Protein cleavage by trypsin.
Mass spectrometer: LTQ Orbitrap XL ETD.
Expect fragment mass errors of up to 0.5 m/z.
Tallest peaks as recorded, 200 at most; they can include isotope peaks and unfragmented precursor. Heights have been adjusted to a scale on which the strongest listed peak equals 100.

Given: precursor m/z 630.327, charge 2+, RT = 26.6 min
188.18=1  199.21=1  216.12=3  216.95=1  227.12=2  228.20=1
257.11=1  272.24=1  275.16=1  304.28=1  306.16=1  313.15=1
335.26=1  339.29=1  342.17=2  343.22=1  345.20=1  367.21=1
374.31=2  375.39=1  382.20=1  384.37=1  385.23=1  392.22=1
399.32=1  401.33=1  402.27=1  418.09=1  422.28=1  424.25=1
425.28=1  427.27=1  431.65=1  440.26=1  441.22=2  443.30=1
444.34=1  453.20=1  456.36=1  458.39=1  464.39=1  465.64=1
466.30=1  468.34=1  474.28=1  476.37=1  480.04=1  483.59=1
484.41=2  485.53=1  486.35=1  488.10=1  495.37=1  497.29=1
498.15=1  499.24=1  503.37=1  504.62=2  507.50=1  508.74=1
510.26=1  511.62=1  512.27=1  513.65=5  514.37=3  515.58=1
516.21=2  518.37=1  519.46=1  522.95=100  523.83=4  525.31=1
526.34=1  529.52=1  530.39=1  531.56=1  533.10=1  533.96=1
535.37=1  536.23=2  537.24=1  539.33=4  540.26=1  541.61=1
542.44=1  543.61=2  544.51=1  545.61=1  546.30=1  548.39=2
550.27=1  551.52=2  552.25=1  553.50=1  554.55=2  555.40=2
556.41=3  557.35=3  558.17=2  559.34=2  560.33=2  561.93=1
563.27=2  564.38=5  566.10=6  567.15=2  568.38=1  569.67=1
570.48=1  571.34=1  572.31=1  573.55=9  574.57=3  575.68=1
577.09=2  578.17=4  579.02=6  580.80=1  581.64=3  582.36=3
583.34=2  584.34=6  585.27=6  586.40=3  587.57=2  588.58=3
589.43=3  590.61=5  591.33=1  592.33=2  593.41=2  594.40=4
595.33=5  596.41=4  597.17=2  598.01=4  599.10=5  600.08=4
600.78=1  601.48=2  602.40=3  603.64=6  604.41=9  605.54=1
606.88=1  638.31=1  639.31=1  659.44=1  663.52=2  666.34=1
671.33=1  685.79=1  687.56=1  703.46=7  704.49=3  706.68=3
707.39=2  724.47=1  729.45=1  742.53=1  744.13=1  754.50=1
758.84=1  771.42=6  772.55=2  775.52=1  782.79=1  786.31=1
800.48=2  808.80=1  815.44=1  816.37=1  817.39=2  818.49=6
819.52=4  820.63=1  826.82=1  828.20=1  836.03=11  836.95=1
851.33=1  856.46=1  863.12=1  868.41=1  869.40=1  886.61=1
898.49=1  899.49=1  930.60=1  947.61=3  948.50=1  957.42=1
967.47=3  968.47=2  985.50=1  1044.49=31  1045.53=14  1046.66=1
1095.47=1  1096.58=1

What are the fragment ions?
374.31 -> y_3 +VKK, 604.41 -> y_5 +TE, 703.46 -> y_6 +V, 818.49 -> y_7 +D, 947.61 -> y_8 +E, 1044.49 -> y_9 +P, 522.95 -> y_9++, 573.55 -> y_10++ +T, 216.12 -> b_2 +NT, 539.33 -> b_5-H2O, 967.47 -> b_9-H2O, 540.26 -> b_5-H2O isotope, 605.54 -> y_5 isotope, 704.49 -> y_6 isotope, 819.52 -> y_7 isotope, 948.50 -> y_8 isotope, 1045.53 -> y_9 isotope

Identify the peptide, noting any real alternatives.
{"NTPEDVTEVKK": "almost certain"}

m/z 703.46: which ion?
The ion at m/z 703.46 is y_6, corresponding to the last 6 residues (VTEVKK), charge 1+.

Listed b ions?
b2.

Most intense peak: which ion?
The ion observed at m/z 522.95 is y_9++. It represents the last 9 residues (PEDVTEVKK), charge 2+.

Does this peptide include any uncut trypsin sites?
Yes: after K10 (1 in all).